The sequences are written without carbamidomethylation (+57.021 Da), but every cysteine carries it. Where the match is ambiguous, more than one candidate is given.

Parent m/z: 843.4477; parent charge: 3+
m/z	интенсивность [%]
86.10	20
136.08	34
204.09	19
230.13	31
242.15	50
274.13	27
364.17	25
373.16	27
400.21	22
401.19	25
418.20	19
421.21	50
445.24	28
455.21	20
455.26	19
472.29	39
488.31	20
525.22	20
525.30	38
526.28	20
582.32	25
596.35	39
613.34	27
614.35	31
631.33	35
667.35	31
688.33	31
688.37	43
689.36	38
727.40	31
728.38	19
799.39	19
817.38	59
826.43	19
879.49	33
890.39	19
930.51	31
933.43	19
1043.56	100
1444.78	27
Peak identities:
364.17 → y3+
631.33 → y6+
817.38 → y8+
1043.56 → y10+
728.38 → y14++
614.35 → b6+
525.30 → b5-H2O+
526.28 → b5-NH3+
596.35 → b6-H2O+
799.39 → b8-NH3+
242.15 → int AVA
86.10 → L/I immonium
Call: SLQTLAMAVASQNAVLLEGPIGCGK (strong, 90%)
Modified residues: only the fixed ones | Monoisotopic mass: 2527.3138 Da | Precursor error: +2.9 ppm | Backbone bonds with an ion: 6 of 24 | From protein: Midasin (MDN1, Q9NU22) | Position in protein: 311-335 | Protein's organism: Homo sapiens | Neutral mass: 2527.321 Da

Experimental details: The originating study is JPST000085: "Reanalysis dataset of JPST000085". organism=Homo sapiens. Digestion was done with trypsin. Data acquired on TripleTOF 5600.